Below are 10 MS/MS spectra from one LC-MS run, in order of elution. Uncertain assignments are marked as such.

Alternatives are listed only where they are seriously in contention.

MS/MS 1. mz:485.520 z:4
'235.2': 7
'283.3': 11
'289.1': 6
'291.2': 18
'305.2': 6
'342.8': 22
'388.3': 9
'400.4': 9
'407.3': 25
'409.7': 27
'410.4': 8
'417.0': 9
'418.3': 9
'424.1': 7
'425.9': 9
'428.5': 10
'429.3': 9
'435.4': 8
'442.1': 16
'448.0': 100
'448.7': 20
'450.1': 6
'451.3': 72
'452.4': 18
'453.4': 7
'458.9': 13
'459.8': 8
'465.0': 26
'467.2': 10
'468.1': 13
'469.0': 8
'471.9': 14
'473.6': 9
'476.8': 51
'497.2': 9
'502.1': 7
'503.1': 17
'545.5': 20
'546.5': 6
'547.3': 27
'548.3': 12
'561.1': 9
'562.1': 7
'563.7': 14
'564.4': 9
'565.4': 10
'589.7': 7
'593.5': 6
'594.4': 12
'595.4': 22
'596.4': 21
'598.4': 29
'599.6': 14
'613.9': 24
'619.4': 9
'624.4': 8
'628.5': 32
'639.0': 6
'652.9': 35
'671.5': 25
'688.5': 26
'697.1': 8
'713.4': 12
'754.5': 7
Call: [+304.2071]-LEHEYIHN[+0.9840]FK[+304.2071]
How sure: near certain, 98%
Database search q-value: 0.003
Fragment ions: 451.3 -> y1; 598.4 -> y2; 713.4 -> y3; 628.5 -> y7^2; 697.1 -> y8^2; 418.3 -> b1; 547.3 -> b2; 342.8 -> b3^2; 407.3 -> b4^2; 545.5 -> b6^2; 613.9 -> b7^2; 671.5 -> b8^2; 448.0 -> b8^3; 452.4 -> y1 13C; 548.3 -> b2 13C; 599.6 -> y2 13C

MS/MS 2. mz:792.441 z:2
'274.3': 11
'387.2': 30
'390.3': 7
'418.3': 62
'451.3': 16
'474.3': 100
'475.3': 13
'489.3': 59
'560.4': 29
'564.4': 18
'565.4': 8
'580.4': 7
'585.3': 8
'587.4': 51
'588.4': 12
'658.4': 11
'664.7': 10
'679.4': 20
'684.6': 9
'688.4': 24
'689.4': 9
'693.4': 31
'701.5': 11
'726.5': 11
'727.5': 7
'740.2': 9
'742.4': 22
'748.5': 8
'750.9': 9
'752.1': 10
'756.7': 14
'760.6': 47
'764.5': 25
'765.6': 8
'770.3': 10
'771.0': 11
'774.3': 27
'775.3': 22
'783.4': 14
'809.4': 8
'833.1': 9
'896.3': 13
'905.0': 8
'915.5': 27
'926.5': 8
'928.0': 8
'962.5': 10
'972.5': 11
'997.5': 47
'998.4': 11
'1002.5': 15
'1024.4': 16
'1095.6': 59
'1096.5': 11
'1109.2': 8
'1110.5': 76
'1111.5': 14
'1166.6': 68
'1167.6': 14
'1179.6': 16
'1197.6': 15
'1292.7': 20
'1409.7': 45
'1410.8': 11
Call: [+304.2071]-LAAQSC[+47.9847]ALSLVR
How sure: very likely, 90%
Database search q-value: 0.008
Fragment ions: 274.3 -> y2; 387.2 -> y3; 474.3 -> y4; 587.4 -> y5; 658.4 -> y6; 809.4 -> y7; 896.3 -> y8; 1024.4 -> y9; 1095.6 -> y10; 1166.6 -> y11; 418.3 -> b1; 489.3 -> b2; 560.4 -> b3; 688.4 -> b4; 926.5 -> b6; 997.5 -> b7; 1110.5 -> b8; 1197.6 -> b9; 1409.7 -> b11; 1179.6 -> b9-18; 1292.7 -> b10-18; 390.3 -> a1; 783.4 -> p-18^2; 475.3 -> y4 13C; 588.4 -> y5 13C; 689.4 -> b4 13C; 998.4 -> b7 13C; 1096.5 -> y10 13C; 1111.5 -> b8 13C; 1167.6 -> y11 13C; 1410.8 -> b11 13C

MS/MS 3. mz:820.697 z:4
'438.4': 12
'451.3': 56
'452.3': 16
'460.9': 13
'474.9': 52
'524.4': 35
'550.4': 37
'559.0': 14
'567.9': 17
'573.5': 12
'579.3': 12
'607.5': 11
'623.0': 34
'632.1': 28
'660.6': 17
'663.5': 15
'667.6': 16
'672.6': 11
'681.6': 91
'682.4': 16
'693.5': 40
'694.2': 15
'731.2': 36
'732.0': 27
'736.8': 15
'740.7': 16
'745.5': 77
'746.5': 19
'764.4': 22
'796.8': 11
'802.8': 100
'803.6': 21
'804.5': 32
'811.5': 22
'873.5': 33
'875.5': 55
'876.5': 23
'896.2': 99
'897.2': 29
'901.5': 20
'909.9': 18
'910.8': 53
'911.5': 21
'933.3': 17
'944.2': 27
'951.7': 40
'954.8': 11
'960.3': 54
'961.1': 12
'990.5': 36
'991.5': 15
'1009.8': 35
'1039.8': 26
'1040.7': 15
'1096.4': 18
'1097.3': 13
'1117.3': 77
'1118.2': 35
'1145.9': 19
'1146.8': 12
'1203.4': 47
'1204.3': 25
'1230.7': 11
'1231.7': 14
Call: [+304.2071]-DYIDHVSQVQPVDGVVLVDPDLVK[+304.2071] with a sodium ion in place of a proton (+21.982 Da); the site is not settled
How sure: very likely, 90%
Fragment ions: 451.3 -> y1; 550.4 -> y2; 663.5 -> y3; 875.5 -> y5; 438.4 -> y5^2; 990.5 -> y6; 896.2 -> y14^2; 960.3 -> y15^2; 1009.8 -> y16^2; 1117.3 -> y18^2; 811.5 -> b4; 474.9 -> b5^2; 524.4 -> b6^2; 567.9 -> b7^2; 632.1 -> b8^2; 681.6 -> b9^2; 745.5 -> b10^2; 1039.8 -> b16^2; 1096.4 -> b17^2; 1145.9 -> b18^2; 1203.4 -> b19^2; 452.3 -> y1 13C; 876.5 -> y5 13C; 991.5 -> y6 13C

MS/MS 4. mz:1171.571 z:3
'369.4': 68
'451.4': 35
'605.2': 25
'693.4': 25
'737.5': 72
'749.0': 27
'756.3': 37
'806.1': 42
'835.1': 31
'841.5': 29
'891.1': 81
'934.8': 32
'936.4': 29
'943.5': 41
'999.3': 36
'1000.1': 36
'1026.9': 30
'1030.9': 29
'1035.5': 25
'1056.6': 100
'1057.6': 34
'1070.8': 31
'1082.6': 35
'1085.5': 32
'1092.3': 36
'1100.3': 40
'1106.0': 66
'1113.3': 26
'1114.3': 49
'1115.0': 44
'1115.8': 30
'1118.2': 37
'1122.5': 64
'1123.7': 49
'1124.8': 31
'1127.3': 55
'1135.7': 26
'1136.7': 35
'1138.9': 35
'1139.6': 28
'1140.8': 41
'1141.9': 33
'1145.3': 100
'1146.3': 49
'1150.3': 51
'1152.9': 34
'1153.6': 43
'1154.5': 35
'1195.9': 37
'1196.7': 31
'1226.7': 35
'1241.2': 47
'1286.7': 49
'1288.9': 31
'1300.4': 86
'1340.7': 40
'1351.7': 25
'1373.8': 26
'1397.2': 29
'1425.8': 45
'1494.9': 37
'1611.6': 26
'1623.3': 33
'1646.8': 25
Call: [+304.2071]-DGIHN[+0.9840]VEGVAVDWMGDNLYWTDDGPK[+304.2071]
How sure: long shot, 35%
Close rivals: [+304.2071]-DGIHNVEGVAVDWMGDN[+0.9840]LYWTDDGPK[+304.2071] (long shot, 20%)
The doubt is over which residue is modified.
Fragment ions, assuming the first: 451.4 -> y1; 605.2 -> y3; 936.4 -> y6; 1122.5 -> y7; 1286.7 -> y20^2; 1226.7 -> b9; 756.3 -> b12^2; 943.5 -> b15^2; 1115.0 -> b18^2; 1195.9 -> b19^2; 1288.9 -> b20^2; 1397.2 -> b22^2

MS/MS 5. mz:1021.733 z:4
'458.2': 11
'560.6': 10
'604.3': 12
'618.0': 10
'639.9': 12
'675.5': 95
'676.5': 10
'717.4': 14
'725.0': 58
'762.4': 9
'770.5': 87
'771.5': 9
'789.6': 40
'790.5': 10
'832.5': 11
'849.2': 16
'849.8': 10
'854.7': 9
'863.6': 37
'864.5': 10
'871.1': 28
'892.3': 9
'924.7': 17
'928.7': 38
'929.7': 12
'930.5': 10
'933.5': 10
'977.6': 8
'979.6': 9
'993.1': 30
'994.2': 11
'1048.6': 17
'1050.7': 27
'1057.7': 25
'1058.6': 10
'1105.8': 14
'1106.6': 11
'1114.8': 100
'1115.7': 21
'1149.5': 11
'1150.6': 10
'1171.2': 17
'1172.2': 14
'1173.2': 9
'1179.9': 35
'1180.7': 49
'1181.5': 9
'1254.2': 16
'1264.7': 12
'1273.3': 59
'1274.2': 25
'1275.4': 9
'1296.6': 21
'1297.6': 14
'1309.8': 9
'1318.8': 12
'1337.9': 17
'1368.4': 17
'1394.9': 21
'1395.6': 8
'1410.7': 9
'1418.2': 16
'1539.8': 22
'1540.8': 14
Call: [+304.2071]-WILDTDTFNEWMNEEDYEVN[+0.9840]DDK[+304.2071]NPVSR
How sure: likely, 80%
Close rivals: [+304.2071]-WILDTDTFNEWMNEEDYEVNDDK[+304.2071]N[+0.9840]PVSR (long shot, 15%)
The doubt is over which residue is modified.
Fragment ions, assuming the first: 458.2 -> y4; 560.6 -> y7^2; 618.0 -> y8^2; 675.5 -> y9^2; 725.0 -> y10^2; 789.6 -> y11^2; 871.1 -> y12^2; 928.7 -> y13^2; 993.1 -> y14^2; 1057.7 -> y15^2; 1114.8 -> y16^2; 1179.9 -> y17^2; 1273.3 -> y18^2; 849.2 -> y18^3; 1337.9 -> y19^2; 892.3 -> y19^3; 1394.9 -> y20^2; 604.3 -> b2; 717.4 -> b3; 832.5 -> b4; 933.5 -> b5; 1048.6 -> b6; 1149.5 -> b7; 1296.6 -> b8; 1410.7 -> b9; 1539.8 -> b10; 770.5 -> b10^2; 863.6 -> b11^2; 1050.7 -> b14^2; 1254.2 -> b17^2; 1318.8 -> b18^2; 1368.4 -> b19^2; 1150.6 -> b7 13C; 1297.6 -> b8 13C

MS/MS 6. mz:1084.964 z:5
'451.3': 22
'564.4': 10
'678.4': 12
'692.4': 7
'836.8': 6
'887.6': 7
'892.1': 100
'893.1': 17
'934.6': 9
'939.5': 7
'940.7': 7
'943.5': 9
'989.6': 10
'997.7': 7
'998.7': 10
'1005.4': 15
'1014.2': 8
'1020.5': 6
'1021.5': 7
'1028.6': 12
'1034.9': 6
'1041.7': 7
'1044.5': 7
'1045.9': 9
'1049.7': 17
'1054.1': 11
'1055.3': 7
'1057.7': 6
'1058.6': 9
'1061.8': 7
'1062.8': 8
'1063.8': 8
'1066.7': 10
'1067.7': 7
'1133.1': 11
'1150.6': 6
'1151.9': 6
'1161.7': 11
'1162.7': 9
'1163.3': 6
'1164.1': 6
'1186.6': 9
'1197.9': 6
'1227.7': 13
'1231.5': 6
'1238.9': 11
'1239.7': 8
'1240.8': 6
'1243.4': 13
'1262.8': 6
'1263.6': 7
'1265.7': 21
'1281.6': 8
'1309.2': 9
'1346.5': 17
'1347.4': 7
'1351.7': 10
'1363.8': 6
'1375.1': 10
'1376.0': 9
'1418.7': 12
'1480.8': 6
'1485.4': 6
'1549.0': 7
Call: [+304.2071]-YQGLQQQEAK[+304.2071]PDGLVTDSSAELQSLEQQLEEAQTENFNIK[+304.2071] selected as M+1
How sure: likely, 70%
Fragment ions: 451.3 -> y1; 564.4 -> y2; 678.4 -> y3; 939.5 -> y5; 934.6 -> y13^2; 1163.3 -> y17^2; 1150.6 -> b7; 892.1 -> b10^2; 940.7 -> b11^2; 1480.8 -> y10-17; 1005.4 -> b6-17; 1262.8 -> b8-17; 1351.7 -> y9-17 or y31-18^3

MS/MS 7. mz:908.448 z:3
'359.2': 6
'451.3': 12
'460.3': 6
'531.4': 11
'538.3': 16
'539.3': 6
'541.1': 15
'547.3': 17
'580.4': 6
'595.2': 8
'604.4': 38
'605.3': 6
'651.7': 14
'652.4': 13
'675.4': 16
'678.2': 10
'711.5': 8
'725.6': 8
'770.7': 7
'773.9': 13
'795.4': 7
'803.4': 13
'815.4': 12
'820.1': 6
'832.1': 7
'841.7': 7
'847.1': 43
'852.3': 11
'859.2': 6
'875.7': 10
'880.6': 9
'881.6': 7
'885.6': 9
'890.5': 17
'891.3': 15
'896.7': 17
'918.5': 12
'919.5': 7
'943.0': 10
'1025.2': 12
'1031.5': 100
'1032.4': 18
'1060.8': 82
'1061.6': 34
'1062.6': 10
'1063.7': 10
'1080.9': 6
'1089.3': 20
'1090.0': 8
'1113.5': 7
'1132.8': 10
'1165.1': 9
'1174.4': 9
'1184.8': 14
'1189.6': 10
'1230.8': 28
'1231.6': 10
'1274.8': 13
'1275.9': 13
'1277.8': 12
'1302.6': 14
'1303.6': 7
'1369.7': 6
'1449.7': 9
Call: [+304.2071]-AFEYN[+0.9840]MQIFNELDQAGSTLAR
How sure: very likely, 95%
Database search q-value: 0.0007
Fragment ions: 359.2 -> y3; 460.3 -> y4; 547.3 -> y5; 604.4 -> y6; 675.4 -> y7; 803.4 -> y8; 918.5 -> y9; 1031.5 -> y10; 711.5 -> y13^2; 832.1 -> y15^2; 652.4 -> b3; 815.4 -> b4; 531.4 -> b6^2; 1189.6 -> b7; 595.2 -> b7^2; 1302.6 -> b8; 1449.7 -> b9; 847.1 -> b11^2; 1025.2 -> b14^2; 1060.8 -> b15^2; 1089.3 -> b16^2; 1132.8 -> b17^2; 1230.8 -> b19-18^2; 605.3 -> y6 13C; 919.5 -> y9 13C; 1032.4 -> y10 13C; 1303.6 -> b8 13C

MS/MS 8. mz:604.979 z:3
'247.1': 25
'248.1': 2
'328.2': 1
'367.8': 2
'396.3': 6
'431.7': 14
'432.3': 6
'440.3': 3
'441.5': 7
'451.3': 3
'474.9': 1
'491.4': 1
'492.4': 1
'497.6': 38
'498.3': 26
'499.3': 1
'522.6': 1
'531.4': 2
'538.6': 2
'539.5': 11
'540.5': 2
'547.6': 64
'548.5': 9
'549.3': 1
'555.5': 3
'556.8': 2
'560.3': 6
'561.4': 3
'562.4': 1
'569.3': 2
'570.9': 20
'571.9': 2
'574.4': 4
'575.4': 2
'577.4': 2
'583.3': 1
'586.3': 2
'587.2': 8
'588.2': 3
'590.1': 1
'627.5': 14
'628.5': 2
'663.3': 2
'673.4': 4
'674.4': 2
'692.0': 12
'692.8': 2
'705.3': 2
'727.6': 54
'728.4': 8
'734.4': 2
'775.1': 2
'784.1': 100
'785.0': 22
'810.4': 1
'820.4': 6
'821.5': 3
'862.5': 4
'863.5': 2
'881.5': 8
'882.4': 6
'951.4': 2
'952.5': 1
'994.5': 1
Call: [+304.2071]-GTEAAGAMFLEAIPM
How sure: very likely, 90%
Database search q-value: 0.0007
Fragment ions: 247.1 -> y2; 560.3 -> y5; 673.4 -> y6; 820.4 -> y7; 951.4 -> y8; 862.5 -> b7; 431.7 -> b7^2; 497.6 -> b8^2; 570.9 -> b9^2; 627.5 -> b10^2; 692.0 -> b11^2; 727.6 -> b12^2; 784.1 -> b13^2; 574.4 -> b3-18; 575.4 -> b3-18 13C; 674.4 -> y6 13C; 821.5 -> y7 13C; 863.5 -> b7 13C; 952.5 -> y8 13C

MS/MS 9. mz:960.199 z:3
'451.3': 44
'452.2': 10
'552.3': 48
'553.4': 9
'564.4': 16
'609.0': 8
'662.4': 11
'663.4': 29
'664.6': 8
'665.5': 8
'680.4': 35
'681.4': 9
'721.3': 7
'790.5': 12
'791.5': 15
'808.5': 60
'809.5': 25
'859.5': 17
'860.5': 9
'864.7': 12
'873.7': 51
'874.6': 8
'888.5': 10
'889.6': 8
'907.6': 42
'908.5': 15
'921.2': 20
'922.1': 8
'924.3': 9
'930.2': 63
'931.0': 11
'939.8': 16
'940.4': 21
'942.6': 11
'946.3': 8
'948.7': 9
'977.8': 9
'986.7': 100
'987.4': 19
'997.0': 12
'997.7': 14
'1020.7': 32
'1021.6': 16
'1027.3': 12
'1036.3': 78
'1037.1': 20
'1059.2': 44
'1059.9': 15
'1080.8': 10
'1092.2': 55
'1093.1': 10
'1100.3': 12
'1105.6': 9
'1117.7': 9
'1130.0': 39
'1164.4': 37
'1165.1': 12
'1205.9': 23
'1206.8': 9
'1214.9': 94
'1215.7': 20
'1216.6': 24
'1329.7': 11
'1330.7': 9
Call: [+304.2071]-WGDPVTR[+0.9840]VLDDGELLVQQTK[+304.2071]
How sure: very likely, 90%
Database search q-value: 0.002
Fragment ions: 451.3 -> y1; 552.3 -> y2; 680.4 -> y3; 808.5 -> y4; 907.6 -> y5; 1020.7 -> y6; 859.5 -> b5; 1117.7 -> b7; 609.0 -> b8^2; 1329.7 -> b9; 873.7 -> b13^2; 930.2 -> b14^2; 986.7 -> b15^2; 1036.3 -> b16^2; 1164.4 -> b18^2; 1214.9 -> b19^2; 662.4 -> y3-18; 790.5 -> y4-18; 791.5 -> y4-17; 921.2 -> b14-18^2; 1027.3 -> b16-18^2; 1205.9 -> b19-18^2; 663.4 -> b3 or y3-17; 452.2 -> y1 13C; 553.4 -> y2 13C; 681.4 -> y3 13C; 809.5 -> y4 13C; 860.5 -> b5 13C; 908.5 -> y5 13C; 1021.6 -> y6 13C; 1330.7 -> b9 13C

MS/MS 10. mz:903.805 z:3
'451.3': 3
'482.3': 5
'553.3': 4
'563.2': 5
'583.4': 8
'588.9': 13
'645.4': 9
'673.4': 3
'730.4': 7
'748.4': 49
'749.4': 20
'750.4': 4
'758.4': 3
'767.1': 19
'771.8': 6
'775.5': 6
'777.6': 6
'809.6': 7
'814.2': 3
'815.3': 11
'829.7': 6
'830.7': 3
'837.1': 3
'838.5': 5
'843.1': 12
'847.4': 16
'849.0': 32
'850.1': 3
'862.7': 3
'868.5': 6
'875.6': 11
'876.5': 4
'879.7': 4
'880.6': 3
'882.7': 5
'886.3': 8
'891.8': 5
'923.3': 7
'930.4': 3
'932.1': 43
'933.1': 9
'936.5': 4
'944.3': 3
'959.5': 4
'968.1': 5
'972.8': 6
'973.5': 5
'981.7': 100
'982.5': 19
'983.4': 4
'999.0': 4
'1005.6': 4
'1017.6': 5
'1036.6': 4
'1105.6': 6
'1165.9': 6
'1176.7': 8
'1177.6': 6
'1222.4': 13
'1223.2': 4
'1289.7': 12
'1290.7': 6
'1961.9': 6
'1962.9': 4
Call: [+304.2071]-LSEDENLALNEC[+57.0215]GLVPSALLTF
How sure: very likely, 90%
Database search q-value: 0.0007
Fragment ions: 748.4 -> y7; 1017.6 -> y10; 1105.6 -> b7; 1176.7 -> b8; 588.9 -> b8^2; 1289.7 -> b9; 645.4 -> b9^2; 767.1 -> b11^2; 875.6 -> b13^2; 932.1 -> b14^2; 1961.9 -> b15; 981.7 -> b15^2; 1222.4 -> b20^2; 730.4 -> y7-18; 847.4 -> y8 or b12^2; 1290.7 -> b9 13C; 1962.9 -> b15 13C

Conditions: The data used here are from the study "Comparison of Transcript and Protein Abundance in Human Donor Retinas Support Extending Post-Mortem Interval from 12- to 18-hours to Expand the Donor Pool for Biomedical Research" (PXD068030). The sample was taken from Homo sapiens. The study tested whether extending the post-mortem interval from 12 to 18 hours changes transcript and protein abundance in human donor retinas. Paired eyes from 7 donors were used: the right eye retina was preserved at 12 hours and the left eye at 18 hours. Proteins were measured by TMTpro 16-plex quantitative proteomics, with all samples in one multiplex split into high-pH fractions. Protease used: trypsin. The spectra come from Orbitrap Eclipse, and fragmentation was by CID. MS2 resolution: low (0.5 m/z tolerance).